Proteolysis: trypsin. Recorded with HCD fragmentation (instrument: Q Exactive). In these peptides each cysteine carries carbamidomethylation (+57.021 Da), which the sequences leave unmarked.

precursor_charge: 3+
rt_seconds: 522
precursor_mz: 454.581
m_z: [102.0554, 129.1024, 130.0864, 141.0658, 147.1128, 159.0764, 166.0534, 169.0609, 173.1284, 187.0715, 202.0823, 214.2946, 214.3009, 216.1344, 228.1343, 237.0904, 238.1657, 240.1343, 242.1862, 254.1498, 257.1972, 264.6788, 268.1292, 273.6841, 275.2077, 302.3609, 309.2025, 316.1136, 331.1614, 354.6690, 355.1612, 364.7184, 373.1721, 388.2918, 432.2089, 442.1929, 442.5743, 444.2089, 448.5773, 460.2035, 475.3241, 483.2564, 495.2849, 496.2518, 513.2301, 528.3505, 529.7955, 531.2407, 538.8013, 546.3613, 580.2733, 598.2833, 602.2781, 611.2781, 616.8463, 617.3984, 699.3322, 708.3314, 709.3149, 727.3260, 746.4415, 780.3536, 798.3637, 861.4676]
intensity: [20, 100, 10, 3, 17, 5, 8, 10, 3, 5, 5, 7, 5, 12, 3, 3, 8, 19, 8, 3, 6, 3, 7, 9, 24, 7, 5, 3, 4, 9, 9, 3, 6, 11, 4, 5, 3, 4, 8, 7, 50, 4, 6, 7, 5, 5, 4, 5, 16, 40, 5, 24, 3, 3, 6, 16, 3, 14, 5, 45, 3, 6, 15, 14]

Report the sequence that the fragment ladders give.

From precursor m/z 454.581 and charge 3+, the neutral mass comes to 1360.721 Da.

y series, read from the C-terminus, beginning at water plus a proton (19.018):
y1 147.1128: +128.0950 = K
y2 275.2077: +128.0949 = K
y3 388.2918: +113.0841 = L/I
y4 475.3241: +87.0323 = S
y5 546.3613: +71.0372 = A
y6 617.3984: +71.0371 = A
y7 746.4415: +129.0431 = E
y8 861.4676: +115.0261 = D
MH+ - last y ion: 500.26 = an unread stretch

b series, N-terminal end first, starting from the mass of a proton (1.007):
b ion 187.0715: +186.0642 = a mass that would fit W, or A + D, or E + G
b ion 373.1721: +186.1006 = a mass that would fit S + V

Given the precursor mass, the b ion at 373.1721 and the y ion at 861.4676 break bonds that are 128.10 apart: K

Partial sequence: {186.0642}{186.1006}KDEAASLKK. Each L may be isoleucine.

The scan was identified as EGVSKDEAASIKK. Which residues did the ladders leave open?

Gap 186.0642 -> EG (186.064)
Gap 186.1006 -> VS (186.100)
Its calculated mass is 1360.720 Da, and the precursor gives 1360.721.

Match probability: 99%
What each peak is:
ion	m/z
a(1)	102.0554
y(1)-18	129.1024
y(1)-17	130.0864
y(1)	147.1128
a(2)	159.0764
b(2)-18	169.0609
b(2)	187.0715
internal SK	216.1344
y(4)^2	238.1657
internal IK	242.1862
y(2)-18	257.1972
y(5)-18^2	264.6788
b(3)-18	268.1292
y(5)^2	273.6841
y(2)	275.2077
y(6)^2	309.2025
internal DEA	316.1136
internal SKD	331.1614
b(4)-18	355.1612
y(7)-18^2	364.7184
b(4)	373.1721
y(3)	388.2918
b(9)^2	444.2089
prec-18^3	448.5773
internal SKDE	460.2035
y(4)	475.3241
b(5)-18	483.2564
y(9)^2	495.2849
y(5)-18	528.3505
y(10)-18^2	529.7955
y(10)^2	538.8013
y(5)	546.3613
b(6)-18	598.2833
y(12)^2	616.8463
y(6)	617.3984
b(7)-18	727.3260
y(7)	746.4415
b(8)-18	798.3637
y(8)	861.4676